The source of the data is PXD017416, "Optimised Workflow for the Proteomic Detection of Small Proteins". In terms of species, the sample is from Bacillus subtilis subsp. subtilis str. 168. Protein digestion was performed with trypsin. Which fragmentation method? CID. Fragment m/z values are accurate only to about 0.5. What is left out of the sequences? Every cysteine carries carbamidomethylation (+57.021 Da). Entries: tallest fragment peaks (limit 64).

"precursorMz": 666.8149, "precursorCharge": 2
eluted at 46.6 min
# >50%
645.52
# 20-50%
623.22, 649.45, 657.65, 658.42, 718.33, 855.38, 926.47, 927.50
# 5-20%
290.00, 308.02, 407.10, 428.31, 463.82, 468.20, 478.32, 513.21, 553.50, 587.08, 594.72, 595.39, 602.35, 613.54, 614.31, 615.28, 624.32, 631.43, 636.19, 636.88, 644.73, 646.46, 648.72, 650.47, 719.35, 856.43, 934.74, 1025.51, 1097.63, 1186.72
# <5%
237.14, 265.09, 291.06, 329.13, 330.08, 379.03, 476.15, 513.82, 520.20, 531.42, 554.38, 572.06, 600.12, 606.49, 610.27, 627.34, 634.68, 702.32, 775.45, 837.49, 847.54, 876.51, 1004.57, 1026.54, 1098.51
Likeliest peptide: [Carbamyl]-TYVAHSYYGTK [good]
Elemental formula: C61H85N15O19
Theoretical neutral mass: 1331.6146 Da
Precursor mass error: +0.5 ppm
Explained intensity: 42%
Protein match: tRNA nuclease WapA (wapA, Q07833)
Position in protein: 384-394
Neutral mass: 1331.615 Da
Labelled peaks:
- 290.00: b2-H2O
- 308.02: b2
- 407.10: b3
- 428.31: y7²⁺
- 463.82: y8²⁺
- 468.20: y4
- 478.32: b4
- 513.21: y9²⁺
- 594.72: y10²⁺
- 615.28: b5
- 631.43: y5
- 657.65: precursor-H2O²⁺
- 702.32: b6
- 718.33: y6
- 719.35: y6 isotope
- 855.38: y7
- 856.43: y7 isotope
- 926.47: y8
- 927.50: y8 isotope
- 1025.51: y9
- 1026.54: y9 isotope